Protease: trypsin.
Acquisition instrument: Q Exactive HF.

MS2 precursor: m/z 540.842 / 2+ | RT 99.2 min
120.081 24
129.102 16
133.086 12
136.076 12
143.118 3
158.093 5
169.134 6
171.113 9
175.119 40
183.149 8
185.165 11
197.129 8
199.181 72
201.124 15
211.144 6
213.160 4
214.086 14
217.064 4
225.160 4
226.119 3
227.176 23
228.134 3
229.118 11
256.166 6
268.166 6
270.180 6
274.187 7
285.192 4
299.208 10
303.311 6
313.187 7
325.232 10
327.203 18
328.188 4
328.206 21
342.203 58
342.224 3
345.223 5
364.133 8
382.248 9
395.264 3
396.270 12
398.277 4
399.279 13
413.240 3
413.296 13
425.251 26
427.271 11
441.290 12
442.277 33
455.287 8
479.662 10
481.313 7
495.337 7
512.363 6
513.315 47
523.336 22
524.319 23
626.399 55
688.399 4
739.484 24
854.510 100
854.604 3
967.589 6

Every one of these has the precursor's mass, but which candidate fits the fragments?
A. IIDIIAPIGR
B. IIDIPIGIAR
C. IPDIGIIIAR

IIDIIAPIGR, option A. How many b and y ions does each candidate match? 11 for A, 8 for B and 3 for C.

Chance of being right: 0.99
Identified fragments: {"y1": 175.12, "y3": 345.22, "y4": 442.28, "y5": 513.32, "y6": 626.40, "y7": 739.48, "y8": 854.51, "y9": 967.59, "b2": 227.18, "b3": 342.20, "b4": 455.29, "y1-NH3": 158.09, "y4-NH3": 425.25, "a2": 199.18, "internal IG-CO": 143.12, "internal IG": 171.11, "internal PI-CO": 183.15, "internal ID-CO": 201.12, "internal PI": 211.14, "internal ID": 229.12, "internal PIG": 268.17, "internal IIAP": 395.26, "internal DIIA": 413.24}